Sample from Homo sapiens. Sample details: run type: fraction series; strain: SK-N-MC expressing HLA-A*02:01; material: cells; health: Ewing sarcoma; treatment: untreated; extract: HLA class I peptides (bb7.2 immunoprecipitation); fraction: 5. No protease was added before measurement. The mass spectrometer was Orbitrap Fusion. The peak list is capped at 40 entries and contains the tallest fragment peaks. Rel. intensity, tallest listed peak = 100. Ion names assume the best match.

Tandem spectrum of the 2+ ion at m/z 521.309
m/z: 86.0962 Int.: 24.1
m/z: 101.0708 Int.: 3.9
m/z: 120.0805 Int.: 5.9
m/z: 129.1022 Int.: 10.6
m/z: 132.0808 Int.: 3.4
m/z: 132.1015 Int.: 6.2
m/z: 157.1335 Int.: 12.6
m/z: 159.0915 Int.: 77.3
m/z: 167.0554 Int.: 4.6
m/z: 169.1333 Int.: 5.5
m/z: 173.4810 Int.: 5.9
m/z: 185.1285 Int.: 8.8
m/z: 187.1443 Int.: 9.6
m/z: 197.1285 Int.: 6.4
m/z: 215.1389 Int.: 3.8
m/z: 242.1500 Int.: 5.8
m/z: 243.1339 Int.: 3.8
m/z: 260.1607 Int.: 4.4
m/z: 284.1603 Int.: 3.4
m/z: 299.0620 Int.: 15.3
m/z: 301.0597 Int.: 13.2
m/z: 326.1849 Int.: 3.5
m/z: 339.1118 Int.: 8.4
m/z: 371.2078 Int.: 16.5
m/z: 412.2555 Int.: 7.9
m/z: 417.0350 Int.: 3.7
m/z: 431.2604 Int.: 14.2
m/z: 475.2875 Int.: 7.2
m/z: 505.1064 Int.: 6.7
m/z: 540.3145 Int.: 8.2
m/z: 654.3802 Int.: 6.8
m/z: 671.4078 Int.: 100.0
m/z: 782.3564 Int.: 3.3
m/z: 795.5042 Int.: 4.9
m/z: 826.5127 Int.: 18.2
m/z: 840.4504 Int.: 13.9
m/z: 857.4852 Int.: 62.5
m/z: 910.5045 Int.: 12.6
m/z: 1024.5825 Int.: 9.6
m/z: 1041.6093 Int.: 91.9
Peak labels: 132.1015 y1; 260.1607 y2; 475.2875 y4; 671.4078 y6; 857.4852 y7; 185.1285 b2; 371.2078 b3; 242.1500 y2-H2O; 243.1339 y2-NH3; 654.3802 y6-NH3; 157.1335 a2; 1041.6093 precursor; 169.1333 int(PV-CO); 197.1285 int(PV); 284.1603 int(PVS); 412.2555 int(PVSK); 540.3145 int(PVSKQ); 86.0962 imm. L/I; 101.0708 imm. Q; 159.0915 imm. W
Best match: ALWPVSKQL
Assignment confidence: almost certain
Runners-up: none
Chemical formula: C50H80N12O12 | Intensity explained: 73% | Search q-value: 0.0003 | Protein: 1-acyl-sn-glycerol-3-phosphate acyltransferase gamma (AGPAT3, Q9NRZ7) | Residues: 37-45 | Protein's organism: Homo sapiens